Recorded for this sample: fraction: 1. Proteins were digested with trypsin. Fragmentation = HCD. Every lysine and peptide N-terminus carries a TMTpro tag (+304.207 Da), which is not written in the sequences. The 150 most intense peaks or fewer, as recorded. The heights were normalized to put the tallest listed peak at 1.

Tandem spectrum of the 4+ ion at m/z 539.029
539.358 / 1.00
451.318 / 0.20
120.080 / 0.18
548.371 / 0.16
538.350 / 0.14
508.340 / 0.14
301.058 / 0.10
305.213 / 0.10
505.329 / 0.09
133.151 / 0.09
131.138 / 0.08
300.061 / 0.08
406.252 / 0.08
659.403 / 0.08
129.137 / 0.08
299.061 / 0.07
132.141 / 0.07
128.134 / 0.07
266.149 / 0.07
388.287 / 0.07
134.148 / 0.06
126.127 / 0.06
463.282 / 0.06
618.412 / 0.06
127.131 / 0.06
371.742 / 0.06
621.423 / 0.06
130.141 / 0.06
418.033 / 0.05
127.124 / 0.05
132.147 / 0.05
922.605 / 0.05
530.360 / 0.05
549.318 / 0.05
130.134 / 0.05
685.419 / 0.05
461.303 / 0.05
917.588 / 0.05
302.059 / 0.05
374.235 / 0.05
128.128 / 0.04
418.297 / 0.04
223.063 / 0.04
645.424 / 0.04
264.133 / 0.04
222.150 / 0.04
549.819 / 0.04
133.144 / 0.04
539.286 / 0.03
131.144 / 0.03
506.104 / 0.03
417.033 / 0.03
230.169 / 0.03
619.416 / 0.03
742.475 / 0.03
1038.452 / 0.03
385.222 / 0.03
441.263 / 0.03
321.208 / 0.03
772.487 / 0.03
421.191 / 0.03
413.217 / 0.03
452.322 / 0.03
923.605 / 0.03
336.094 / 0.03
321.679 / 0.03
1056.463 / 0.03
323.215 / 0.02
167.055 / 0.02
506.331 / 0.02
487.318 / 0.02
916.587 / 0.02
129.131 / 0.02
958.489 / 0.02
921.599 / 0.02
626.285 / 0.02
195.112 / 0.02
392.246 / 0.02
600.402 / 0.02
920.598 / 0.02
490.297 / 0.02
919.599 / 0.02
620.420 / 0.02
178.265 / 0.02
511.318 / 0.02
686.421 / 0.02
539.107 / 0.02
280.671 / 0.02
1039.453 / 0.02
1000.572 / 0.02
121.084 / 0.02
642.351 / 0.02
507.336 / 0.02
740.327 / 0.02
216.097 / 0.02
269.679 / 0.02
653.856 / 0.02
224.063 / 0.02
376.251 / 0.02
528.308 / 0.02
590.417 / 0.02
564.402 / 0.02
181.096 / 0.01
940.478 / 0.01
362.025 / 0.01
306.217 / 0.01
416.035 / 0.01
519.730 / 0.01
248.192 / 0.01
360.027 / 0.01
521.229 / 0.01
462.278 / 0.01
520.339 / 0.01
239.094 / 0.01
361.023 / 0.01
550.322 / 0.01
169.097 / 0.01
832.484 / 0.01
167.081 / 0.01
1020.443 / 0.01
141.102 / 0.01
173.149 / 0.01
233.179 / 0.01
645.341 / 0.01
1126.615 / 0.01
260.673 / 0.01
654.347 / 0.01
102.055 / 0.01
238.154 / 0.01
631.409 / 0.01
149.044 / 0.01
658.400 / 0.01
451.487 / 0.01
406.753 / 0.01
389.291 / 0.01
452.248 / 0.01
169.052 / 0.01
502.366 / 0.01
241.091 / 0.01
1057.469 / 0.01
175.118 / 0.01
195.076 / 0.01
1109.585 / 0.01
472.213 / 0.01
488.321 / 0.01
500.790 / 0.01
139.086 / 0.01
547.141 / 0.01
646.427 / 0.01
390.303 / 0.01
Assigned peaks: y1 +K 451.318 | y2(2+) +S 269.679 | y3 +F 685.419 | y4 +F 832.484 | y6 +PA 1000.572 | y6(2+) 500.790 | y7(2+) +P 549.318 | b1 +S[+79.9663] 472.213 | b3 +PG 626.285 | b4 +N 740.327 | b7 +TSQ 1056.463 | y2-H2O 520.339 | y2-H2O(2+) 260.673 | b3-H3PO4 528.308 | b4-H3PO4 642.351 | b7-H3PO4 958.489 | b7-H2O 1038.452 | imm. F 120.080 | cleaved tag 305.213 | tag reporter 126.127 | tag reporter 127.124 | tag reporter 127.131 | tag reporter 128.128 | tag reporter 128.134 | tag reporter 129.131 | tag reporter 129.137 | tag reporter 130.134 | tag reporter 130.141 | tag reporter 131.138 | tag reporter 131.144 | tag reporter 132.141 | tag reporter 132.147 | tag reporter 133.144 | tag reporter 133.151 | tag reporter 134.148 | imm. F 13C 121.084 | cleaved tag 13C 306.217 | y1 13C 452.322 | y7(2+) 13C 549.819 | y7(2+) 13C2 550.322 | y3 13C 686.421 | b7-H2O 13C 1039.453 | b7 13C 1057.469
Proposed sequence: S[+79.9663]PGNTSQPPAFFSK (0.90)
Elemental formula: C82[13C]14H148N19[15N]4O30P
Share of listed intensity explained: 31%
Bond coverage: 9 of 13
Observed mass: 2152.087 Da